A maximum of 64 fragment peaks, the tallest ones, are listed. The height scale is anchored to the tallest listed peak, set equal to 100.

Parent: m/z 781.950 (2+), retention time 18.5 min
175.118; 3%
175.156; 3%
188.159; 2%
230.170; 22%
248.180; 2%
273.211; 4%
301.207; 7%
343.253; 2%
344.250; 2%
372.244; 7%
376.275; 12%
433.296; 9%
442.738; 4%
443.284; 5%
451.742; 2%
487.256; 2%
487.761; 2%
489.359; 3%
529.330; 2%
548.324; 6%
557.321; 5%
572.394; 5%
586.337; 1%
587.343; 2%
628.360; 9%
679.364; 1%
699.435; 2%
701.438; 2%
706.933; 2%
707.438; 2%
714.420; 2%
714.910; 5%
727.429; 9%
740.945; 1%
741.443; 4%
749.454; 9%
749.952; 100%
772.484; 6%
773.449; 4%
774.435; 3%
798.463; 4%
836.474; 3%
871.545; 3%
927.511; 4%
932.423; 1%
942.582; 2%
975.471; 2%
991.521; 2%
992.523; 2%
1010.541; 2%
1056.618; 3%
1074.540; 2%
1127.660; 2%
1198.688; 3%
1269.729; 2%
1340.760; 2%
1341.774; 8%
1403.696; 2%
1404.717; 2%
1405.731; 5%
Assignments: 376.275 y1; 489.359 y2; 836.474 y5; 301.207 b1; 372.244 b2; 443.284 b3; 557.321 b4; 628.360 b5; 727.429 b6; 798.463 b7; 927.511 b8; 1074.540 b9; 572.394 y3-CH4SO; 701.438 y4-CH4SO; 871.545 y6-CH4SO; 942.582 y7-CH4SO; 1056.618 y8-CH4SO; 1127.660 y9-CH4SO; 1010.541 b9-CH4SO; 273.211 a1; 344.250 a2; 529.330 a4; 699.435 a6; 749.952 precursor-CH4SO^2+; 230.170 cleaved tag
Likeliest peptide: [+229.1629]-AAANAVAEM[+15.9949]LK[+229.1629] (confident)
Elemental formula: C62[13C]8H121N15[15N]2O20S; Calculated monoisotopic mass: 1561.8904 Da; Matched intensity: 66%; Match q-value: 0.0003; Order not shown by the fragments: none

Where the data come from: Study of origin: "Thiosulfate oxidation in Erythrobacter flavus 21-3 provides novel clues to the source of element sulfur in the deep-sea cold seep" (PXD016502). The sample derives from Qipengyuania flava. Digestion of the proteins employed trypsin. The peptide ions were fragmented by HCD; the mass spectrometer was Q Exactive Plus.